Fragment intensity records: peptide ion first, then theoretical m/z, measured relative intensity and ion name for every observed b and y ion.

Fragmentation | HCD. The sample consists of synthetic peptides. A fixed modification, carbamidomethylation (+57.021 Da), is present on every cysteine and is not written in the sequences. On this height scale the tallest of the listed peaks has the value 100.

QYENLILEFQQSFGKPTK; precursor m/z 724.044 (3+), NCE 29
- 147.11, 12 "y1+"
- 248.16, 5 "y2+"
- 292.13, 13 "b2+"
- 339.20, 2 "y6++"
- 345.21, 64 "y3+"
- 382.72, 3 "y7++"
- 421.17, 5 "b3+"
- 446.75, 3 "y8++"
- 473.31, 7 "y4+"
- 510.78, 7 "y9++"
- 530.33, 20 "y5+"
- 535.21, 2 "b4+"
- 584.31, 33 "y10++"
- 648.30, 7 "b5+"
- 648.83, 37 "y11++"
- 677.40, 21 "y6+"
- 705.37, 100 "y12++"
- 761.38, 8 "b6+"
- 761.92, 78 "y13++"
- 764.43, 42 "y7+"
- 818.46, 22 "y14++"
- 874.47, 7 "b7+"
- 875.48, 41 "y15++"
- 892.49, 32 "y8+"
- 913.46, 1 "b15++"
- 940.00, 30 "y16++"
- 1003.51, 14 "b8+"
- 1020.55, 17 "y9+"
- 1021.53, 15 "y17++"
- 1150.58, 4 "b9+"
- 1167.62, 21 "y10+"
- 1278.64, 3 "b10+"
- 1296.66, 16 "y11+"
- 1409.74, 14 "y12+"
- 1522.83, 3 "y13+"

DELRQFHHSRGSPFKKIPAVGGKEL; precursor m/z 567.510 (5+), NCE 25
- 132.10, 12 "y1+"
- 245.08, 5 "b2+"
- 252.14, 3 "y5++"
- 301.68, 3 "y6++"
- 385.72, 81 "y8++"
- 389.24, 3 "y3+"
- 442.27, 6 "y9++"
- 446.26, 5 "y4+"
- 463.73, 8 "b7++"
- 484.24, 4 "b12+++"
- 503.28, 53 "y5+"
- 591.01, 4 "y17+++"
- 602.35, 29 "y6+"
- 608.31, 12 "b15+++"
- 636.70, 10 "y18+++"
- 643.90, 3 "y12++"
- 651.01, 44 "b16+++"
- 673.39, 13 "y7+"
- 682.38, 3 "y19+++"
- 688.70, 100 "b17+++"
- 725.85, 3 "b12++"
- 744.73, 17 "b19+++"
- 770.44, 25 "y8+"
- 789.39, 4 "b6+"
- 815.77, 5 "b22+++"
- 847.91, 5 "b14++"
- 911.96, 9 "b15++"
- 926.45, 3 "b7+"

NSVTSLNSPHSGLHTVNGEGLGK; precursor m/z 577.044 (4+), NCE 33
- 147.11, 47 "y1+"
- 159.11, 32 "y3++"
- 202.08, 71 "b2+"
- 204.13, 48 "y2+"
- 301.15, 37 "b3+"
- 374.24, 23 "y4+"
- 469.24, 15 "y14+++"
- 568.62, 15 "y17+++"
- 591.32, 14 "y12++"
- 606.31, 27 "y18+++"
- 635.33, 35 "y19+++"
- 669.01, 28 "y20+++"
- 674.35, 39 "y7+"
- 703.36, 59 "y14++"
- 720.35, 16 "b22+++"
- 751.89, 100 "y15++"
- 773.42, 21 "y8+"
- 795.41, 41 "y16++"
- 816.41, 18 "b16++"
- 852.43, 72 "y17++"
- 874.46, 25 "y9+"
- 908.97, 21 "y18++"

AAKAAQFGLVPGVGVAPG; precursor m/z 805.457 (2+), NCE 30
- 143.08, 1 "b2+"
- 173.09, 100 "y2+"
- 244.13, 23 "y3+"
- 271.18, 1 "b3+"
- 342.21, 2 "b4+"
- 400.22, 1 "y5+"
- 413.25, 3 "b5+"
- 429.75, 1 "b9++"
- 479.28, 1 "b10++"
- 499.29, 1 "y6+"
- 527.81, 1 "b11++"
- 541.31, 3 "b6+"
- 556.31, 1 "y7+"
- 556.32, 1 "b12++"
- 605.85, 1 "b13++"
- 634.36, 6 "b14++"
- 653.36, 18 "y8+"
- 683.90, 2 "b15++"
- 688.38, 4 "b7+"
- 719.41, 1 "b16++"
- 745.40, 2 "b8+"
- 752.43, 2 "y9+"
- 858.48, 8 "b9+"
- 922.54, 1 "y11+"
- 957.55, 37 "b10+"
- 1054.60, 1 "b11+"
- 1111.63, 2 "b12+"
- 1210.69, 3 "b13+"
- 1267.72, 5 "b14+"
- 1268.70, 2 "y14+"
- 1366.78, 4 "b15+"
- 1437.82, 10 "b16+"

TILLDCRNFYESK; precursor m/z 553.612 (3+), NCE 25
- 147.11, 3 "y1+"
- 215.14, 20 "b2+"
- 234.14, 7 "y2+"
- 328.22, 3 "b3+"
- 363.19, 1 "y3+"
- 526.25, 2 "y4+"
- 552.25, 12 "y8++"
- 609.76, 8 "y9++"
- 666.31, 22 "y10++"
- 722.85, 100 "y11++"
- 779.39, 3 "y12++"

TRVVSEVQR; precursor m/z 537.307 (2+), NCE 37
- 175.12, 99 "y1+"
- 258.16, 30 "b2+"
- 272.17, 1 "b5++"
- 303.18, 9 "y2+"
- 336.69, 3 "b6++"
- 357.22, 7 "b3+"
- 359.20, 1 "y6++"
- 386.22, 3 "b7++"
- 402.25, 43 "y3+"
- 450.25, 1 "b8++"
- 456.29, 14 "b4+"
- 486.78, 23 "y8++"
- 531.29, 14 "y4+"
- 543.32, 12 "b5+"
- 618.32, 69 "y5+"
- 672.37, 100 "b6+"
- 717.39, 70 "y6+"
- 771.44, 41 "b7+"
- 816.46, 87 "y7+"
- 899.49, 27 "b8+"

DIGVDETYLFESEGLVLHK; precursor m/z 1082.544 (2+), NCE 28
- 147.11, 12 "y1+"
- 229.12, 23 "b2+"
- 284.17, 40 "y2+"
- 286.14, 72 "b3+"
- 385.21, 29 "b4+"
- 397.26, 40 "y3+"
- 496.32, 29 "y4+"
- 500.24, 16 "b5+"
- 609.41, 4 "y5+"
- 629.28, 20 "b6+"
- 666.43, 27 "y6+"
- 730.33, 30 "b7+"
- 768.41, 5 "y13++"
- 795.47, 11 "y7+"
- 832.93, 9 "y14++"
- 882.50, 51 "y8+"
- 890.44, 22 "y15++"
- 893.39, 27 "b8+"
- 939.98, 11 "y16++"
- 968.49, 45 "y17++"
- 1006.47, 25 "b9+"
- 1011.55, 55 "y9+"
- 1025.03, 10 "y18++"
- 1153.54, 10 "b10+"
- 1158.62, 100 "y10+"
- 1271.70, 53 "y11+"
- 1434.76, 28 "y12+"
- 1535.81, 11 "y13+"

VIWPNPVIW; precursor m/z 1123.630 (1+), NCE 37
- 205.10, 49 "y1+"
- 213.16, 41 "b2+"
- 318.18, 100 "y2+"
- 399.24, 19 "b3+"
- 417.25, 1 "y3+"
- 496.29, 23 "b4+"
- 514.30, 36 "y4+"
- 610.33, 3 "b5+"
- 628.35, 1 "y5+"
- 707.39, 6 "b6+"
- 725.40, 3 "y6+"
- 806.46, 1 "b7+"

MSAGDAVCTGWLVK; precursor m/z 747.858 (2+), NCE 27
- 147.11, 18 "y1+"
- 219.08, 24 "b2+"
- 246.18, 15 "y2+"
- 290.12, 8 "b3+"
- 347.14, 6 "b4+"
- 359.27, 16 "y3+"
- 432.23, 1 "y7++"
- 462.17, 17 "b5+"
- 481.76, 1 "y8++"
- 517.28, 1 "y9++"
- 533.20, 11 "b6+"
- 545.34, 7 "y4+"
- 574.79, 1 "y10++"
- 602.37, 16 "y5+"
- 632.27, 10 "b7+"
- 638.82, 8 "y12++"
- 682.34, 6 "y13++"
- 703.41, 21 "y6+"
- 792.30, 2 "b8+"
- 863.44, 100 "y7+"
- 893.35, 1 "b9+"
- 950.37, 1 "b10+"
- 962.51, 52 "y8+"
- 1033.55, 35 "y9+"
- 1136.45, 2 "b11+"
- 1148.58, 19 "y10+"
- 1205.60, 37 "y11+"
- 1249.53, 2 "b12+"
- 1276.64, 23 "y12+"
- 1348.60, 1 "b13+"
- 1363.67, 11 "y13+"

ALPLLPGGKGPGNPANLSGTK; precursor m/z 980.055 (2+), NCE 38
- 147.11, 16 "y1+"
- 185.13, 26 "b2+"
- 282.18, 100 "b3+"
- 305.18, 9 "y3+"
- 392.21, 26 "y4+"
- 395.27, 59 "b4+"
- 505.30, 16 "y5+"
- 619.34, 19 "y6+"
- 726.38, 19 "y16++"
- 787.43, 56 "y8+"
- 901.47, 8 "y9+"
- 1055.55, 20 "y11+"
- 1112.57, 33 "y12+"
- 1354.71, 10 "y15+"
- 1451.76, 45 "y16+"